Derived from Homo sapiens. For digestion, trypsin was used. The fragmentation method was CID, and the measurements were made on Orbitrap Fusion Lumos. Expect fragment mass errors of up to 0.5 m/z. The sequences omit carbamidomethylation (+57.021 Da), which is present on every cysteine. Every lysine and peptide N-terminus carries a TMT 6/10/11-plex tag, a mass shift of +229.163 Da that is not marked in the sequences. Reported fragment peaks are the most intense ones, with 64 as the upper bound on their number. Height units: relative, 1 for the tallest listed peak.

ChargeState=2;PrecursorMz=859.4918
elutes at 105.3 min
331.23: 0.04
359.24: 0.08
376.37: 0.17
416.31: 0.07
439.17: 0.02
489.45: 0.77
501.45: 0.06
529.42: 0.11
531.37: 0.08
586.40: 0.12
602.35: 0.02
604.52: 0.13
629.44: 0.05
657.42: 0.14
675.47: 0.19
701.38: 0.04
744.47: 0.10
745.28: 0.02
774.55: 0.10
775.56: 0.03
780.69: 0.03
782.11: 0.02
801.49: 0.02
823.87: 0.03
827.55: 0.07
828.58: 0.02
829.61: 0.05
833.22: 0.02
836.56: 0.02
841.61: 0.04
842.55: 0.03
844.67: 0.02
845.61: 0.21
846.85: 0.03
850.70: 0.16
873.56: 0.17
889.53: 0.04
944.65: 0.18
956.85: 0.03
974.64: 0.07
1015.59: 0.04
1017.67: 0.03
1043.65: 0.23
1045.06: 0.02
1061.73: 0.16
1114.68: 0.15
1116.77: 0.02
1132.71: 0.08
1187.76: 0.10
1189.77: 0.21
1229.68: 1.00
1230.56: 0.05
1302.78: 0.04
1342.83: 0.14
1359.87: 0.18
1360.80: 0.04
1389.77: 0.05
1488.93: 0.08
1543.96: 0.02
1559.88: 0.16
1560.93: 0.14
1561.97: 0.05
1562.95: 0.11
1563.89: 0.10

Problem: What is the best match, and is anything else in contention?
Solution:
1) EGLGASEAVADIK (99%)

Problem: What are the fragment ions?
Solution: 331.23 is a(1), 359.24 is b(1), 376.37 is y(1), 416.31 is b(2), 489.45 is y(2), 501.45 is a(3), 529.42 is b(3), 531.37 is y(8)^2+, 586.40 is b(4), 604.52 is y(3), 629.44 is a(5), 657.42 is b(5), 675.47 is y(4), 744.47 is b(6), 745.28 is b(6) isotope, 774.55 is y(5), 775.56 is y(5) isotope, 827.55 is y(6)-18, 845.61 is y(6), 850.70 is precursor-18^2+, 873.56 is b(7), 944.65 is b(8), 974.64 is y(7), 1015.59 is a(9), 1043.65 is b(9), 1061.73 is y(8), 1114.68 is b(10), 1132.71 is y(9), 1189.77 is y(10), 1229.68 is b(11), 1230.56 is b(11) isotope, 1302.78 is y(11), 1342.83 is b(12), 1359.87 is y(12), 1360.80 is y(12) isotope